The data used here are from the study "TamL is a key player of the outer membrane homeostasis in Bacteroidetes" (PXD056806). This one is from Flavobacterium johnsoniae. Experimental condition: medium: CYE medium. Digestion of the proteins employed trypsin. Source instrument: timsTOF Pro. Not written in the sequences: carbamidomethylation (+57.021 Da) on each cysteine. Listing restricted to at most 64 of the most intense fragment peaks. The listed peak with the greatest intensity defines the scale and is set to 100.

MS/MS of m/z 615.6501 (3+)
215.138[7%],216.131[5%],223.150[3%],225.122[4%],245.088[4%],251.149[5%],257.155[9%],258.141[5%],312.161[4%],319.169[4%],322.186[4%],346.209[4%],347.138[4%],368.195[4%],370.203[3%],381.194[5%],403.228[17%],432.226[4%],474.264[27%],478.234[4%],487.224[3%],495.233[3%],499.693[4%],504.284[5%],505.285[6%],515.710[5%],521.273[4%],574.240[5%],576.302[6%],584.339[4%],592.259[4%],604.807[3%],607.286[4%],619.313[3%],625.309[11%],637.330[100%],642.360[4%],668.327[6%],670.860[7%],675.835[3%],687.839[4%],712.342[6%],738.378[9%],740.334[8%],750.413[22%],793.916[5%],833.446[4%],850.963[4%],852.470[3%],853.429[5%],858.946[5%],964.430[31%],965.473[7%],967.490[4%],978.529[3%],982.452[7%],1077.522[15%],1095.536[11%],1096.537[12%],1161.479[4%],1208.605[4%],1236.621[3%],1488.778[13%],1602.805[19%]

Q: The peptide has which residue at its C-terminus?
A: K = lysine.

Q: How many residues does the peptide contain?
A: Length: 16 residues.

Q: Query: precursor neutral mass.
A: 1843.928 Da. Working: subtract the proton mass 1.00728 from the m/z, then multiply by 3.

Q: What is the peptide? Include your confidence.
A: ELDFSKFDLIYAGAQK (almost certain, 99%)

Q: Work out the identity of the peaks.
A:
637.33 y_6
964.43 b_8-H2O
474.26 y_5
750.41 y_7
1602.81 y_14
403.23 y_4
1077.52 b_9-H2O
1096.54 b_9 iso1
1095.54 b_9
215.14 a_2
670.86 y_12++
982.45 b_8
574.24 b_5-H2O
258.14 y_2-NH3
346.21 y_3
225.12 b_2-H2O
319.17 y_6++
592.26 b_5
1208.61 b_10
978.53 y_9
487.22 b_4-H2O
604.81 b_10++

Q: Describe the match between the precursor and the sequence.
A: Calculation gives m/z 615.6525, hence an error of -3.9 ppm.

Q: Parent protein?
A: Phosphoserine aminotransferase (serC, A5FH28), residues 178 to 193.